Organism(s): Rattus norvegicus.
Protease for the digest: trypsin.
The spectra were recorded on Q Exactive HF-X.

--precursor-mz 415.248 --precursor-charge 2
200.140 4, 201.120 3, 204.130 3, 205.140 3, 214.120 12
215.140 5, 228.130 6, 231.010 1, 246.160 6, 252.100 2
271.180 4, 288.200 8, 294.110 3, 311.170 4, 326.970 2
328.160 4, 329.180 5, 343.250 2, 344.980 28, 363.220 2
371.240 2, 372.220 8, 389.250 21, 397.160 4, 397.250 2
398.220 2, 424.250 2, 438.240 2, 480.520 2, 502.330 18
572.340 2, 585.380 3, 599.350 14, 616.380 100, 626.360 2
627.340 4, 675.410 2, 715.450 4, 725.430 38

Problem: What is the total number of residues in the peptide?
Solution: 7 residues long.

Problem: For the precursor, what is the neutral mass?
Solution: The expression (m/z − 1.00728) × 2 evaluates to 828.481 Da.

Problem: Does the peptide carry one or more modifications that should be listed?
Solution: No reportable modification.

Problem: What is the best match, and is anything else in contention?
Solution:
#1 NVNITLR, 99%

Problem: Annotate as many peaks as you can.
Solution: 288.200 y2 +LR, 389.250 y3 +T, 502.330 y4 +I, 616.380 y5 +N, 715.450 y6 +V, 214.120 b2 +NV, 328.160 b3 +N, 271.180 y2-NH3, 371.240 y3-H2O, 372.220 y3-NH3, 599.350 y5-NH3, 215.140 internal IT, 311.170 internal NIT-H2O, 329.180 internal NIT

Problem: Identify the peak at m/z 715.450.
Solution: The ion observed at m/z 715.450 is y6. It represents the last 6 residues (VNITLR), charge 1+.

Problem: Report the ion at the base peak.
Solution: At m/z 616.380: y5, corresponding to the last 5 residues (NITLR), charge 1+.

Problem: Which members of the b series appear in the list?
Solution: b2 and b3.